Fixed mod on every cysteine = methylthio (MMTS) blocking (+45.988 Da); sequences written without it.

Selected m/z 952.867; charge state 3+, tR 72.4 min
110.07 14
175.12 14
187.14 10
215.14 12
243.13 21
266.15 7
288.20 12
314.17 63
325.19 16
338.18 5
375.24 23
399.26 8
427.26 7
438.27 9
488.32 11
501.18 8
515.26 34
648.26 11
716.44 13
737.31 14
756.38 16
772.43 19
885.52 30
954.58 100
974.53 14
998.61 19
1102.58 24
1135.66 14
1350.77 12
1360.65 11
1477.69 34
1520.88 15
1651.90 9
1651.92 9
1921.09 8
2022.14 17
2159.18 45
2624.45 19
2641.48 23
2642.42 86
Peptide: LTPSVSIHTVAVMGINTHLIQAGVELR
Assignment confidence: 0.99
Calculated monoisotopic mass: 2855.5691 Da | Intensity explained: 53% | Cleavages seen: 13 of 26 | Protein: Vitellogenin (EOD39_12989, A0A662YPP2) | Protein positions: 841-867
Ions assigned: 110.07 is imm H, 175.12 is y1, 187.14 is a2, 215.14 is b2, 243.13 is int EL, 288.20 is y2, 314.17 is y6-17^2+, 338.18 is int SIH, 772.43 is y7, 885.52 is y8, 998.61 is y9, 1135.66 is y10, 1350.77 is y12, 1520.88 is y14, 1651.90 is y15, 1921.09 is y18, 2022.14 is y19, 2159.18 is y20, 2624.45 is y25-18, 2642.42 is y25

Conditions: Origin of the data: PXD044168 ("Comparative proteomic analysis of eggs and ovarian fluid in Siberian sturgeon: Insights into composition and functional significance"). The sample derives from Acipenser baerii. The proteins had been digested by trypsin. Spectrometer: Orbitrap Exploris 480.